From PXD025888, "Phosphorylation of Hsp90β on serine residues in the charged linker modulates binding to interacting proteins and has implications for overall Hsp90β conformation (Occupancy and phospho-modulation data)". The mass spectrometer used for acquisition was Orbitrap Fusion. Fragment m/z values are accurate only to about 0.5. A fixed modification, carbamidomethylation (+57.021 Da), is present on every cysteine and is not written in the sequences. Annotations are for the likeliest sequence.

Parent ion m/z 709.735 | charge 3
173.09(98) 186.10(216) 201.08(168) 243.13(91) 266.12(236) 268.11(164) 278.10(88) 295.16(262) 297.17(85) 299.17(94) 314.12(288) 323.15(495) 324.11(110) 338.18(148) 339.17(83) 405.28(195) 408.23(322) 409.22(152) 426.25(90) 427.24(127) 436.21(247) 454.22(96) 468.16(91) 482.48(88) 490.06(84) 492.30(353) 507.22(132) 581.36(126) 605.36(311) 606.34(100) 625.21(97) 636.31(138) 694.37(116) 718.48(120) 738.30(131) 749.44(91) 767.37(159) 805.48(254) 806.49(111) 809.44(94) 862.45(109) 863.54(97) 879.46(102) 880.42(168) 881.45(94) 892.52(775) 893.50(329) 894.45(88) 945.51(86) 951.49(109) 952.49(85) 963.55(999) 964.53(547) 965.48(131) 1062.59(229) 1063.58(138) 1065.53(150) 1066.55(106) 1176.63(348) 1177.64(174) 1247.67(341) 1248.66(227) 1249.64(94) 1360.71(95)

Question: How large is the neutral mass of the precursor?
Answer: That works out to 2126.183 Da: (m/z − 1.00728) × 3.

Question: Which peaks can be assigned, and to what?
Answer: y2 268.11, y3 405.28, y4 492.30, y5 605.36, y6 718.48, y7 805.48, y8 892.52, y9 963.55, y9++ 482.48, y10 1062.59, y11 1176.63, y12 1247.67, y13 1360.71, b5 454.22, b8 767.37, b9 880.42, b10 951.49, b11 1065.53, y9-H2O 945.51, b3-H2O 266.12, b4-H2O 323.15, b5-H2O 436.21, b6-H2O 507.22, b7-H2O 636.31, b8-H2O 749.44, b17-H2O++ 809.44, a5 426.25, b9-H2O or b18++ 862.45, y5 isotope 606.34, y7 isotope 806.49, b9 isotope 881.45, y8 isotope 893.50, b10 isotope 952.49, y9 isotope 964.53, y10 isotope 1063.58, b11 isotope 1066.55, y11 isotope 1177.64, y12 isotope 1248.66

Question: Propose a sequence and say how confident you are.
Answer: EGPGLAELLANVASSILSHIK[+8.0142], firm, 99%

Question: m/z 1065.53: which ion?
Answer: The signal at m/z 1065.53 is annotated b11: the first 11 residues (EGPGLAELLAN), charge 1+.